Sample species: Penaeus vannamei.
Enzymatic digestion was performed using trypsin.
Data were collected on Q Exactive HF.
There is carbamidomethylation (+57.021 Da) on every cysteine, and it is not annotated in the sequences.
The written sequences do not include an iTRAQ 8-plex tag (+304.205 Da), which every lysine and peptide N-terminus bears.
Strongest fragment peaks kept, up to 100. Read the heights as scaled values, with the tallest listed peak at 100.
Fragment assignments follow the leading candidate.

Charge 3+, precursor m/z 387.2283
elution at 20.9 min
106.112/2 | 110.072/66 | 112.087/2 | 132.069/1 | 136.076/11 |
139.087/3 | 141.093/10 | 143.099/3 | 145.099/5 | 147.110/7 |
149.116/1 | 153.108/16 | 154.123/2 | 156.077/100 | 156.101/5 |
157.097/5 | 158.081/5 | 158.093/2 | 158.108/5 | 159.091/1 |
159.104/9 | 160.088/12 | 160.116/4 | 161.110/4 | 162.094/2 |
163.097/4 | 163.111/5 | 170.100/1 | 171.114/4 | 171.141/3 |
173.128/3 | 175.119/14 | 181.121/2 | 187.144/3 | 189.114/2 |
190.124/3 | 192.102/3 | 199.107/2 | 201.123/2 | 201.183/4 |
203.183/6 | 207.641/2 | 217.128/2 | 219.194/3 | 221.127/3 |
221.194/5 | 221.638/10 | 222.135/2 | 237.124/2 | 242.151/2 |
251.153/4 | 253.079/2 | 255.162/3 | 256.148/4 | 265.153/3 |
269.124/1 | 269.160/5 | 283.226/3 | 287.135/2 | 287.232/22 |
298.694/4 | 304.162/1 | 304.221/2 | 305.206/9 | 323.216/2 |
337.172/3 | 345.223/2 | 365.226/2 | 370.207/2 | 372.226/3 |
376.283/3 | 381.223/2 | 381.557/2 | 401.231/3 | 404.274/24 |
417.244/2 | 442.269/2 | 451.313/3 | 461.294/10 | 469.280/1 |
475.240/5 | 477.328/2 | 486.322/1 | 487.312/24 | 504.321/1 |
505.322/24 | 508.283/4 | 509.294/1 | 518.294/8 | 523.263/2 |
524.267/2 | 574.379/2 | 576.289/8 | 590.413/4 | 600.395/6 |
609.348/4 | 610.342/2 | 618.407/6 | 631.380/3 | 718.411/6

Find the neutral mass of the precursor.
1158.663 Da, found by subtracting 1.00728 from the m/z and multiplying the difference by 3.

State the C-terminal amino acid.
R = arginine.

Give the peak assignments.
y(1) +R = 175.119 | y(2) +E = 304.162 | y(3) +I = 417.244 | y(4) +T = 518.294 | y(5) +L = 631.380 | y(6) +S = 718.411 | b(1) +H = 442.269 | b(1)++ = 221.638 | b(2)++ +S = 265.153 | b(4)++ +LT = 372.226 | y(1)-NH3 = 158.093 | y(2)-NH3 = 287.135 | b(2)-H2O++ = 256.148 | precursor-H2O+++ = 381.223 | precursor-NH3+++ = 381.557 | immonium H = 110.072 | immonium R-NH3 = 112.087

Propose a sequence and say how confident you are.
HSLTIER
Confidence in the match: 0.99
Also possible: nothing close

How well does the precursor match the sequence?
Using the theoretical m/z of 387.2294, one obtains an error of -2.8 ppm.

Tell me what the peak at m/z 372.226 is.
m/z 372.226 corresponds to b(4)++, i.e. the first 4 residues (HSLT), charge 2+.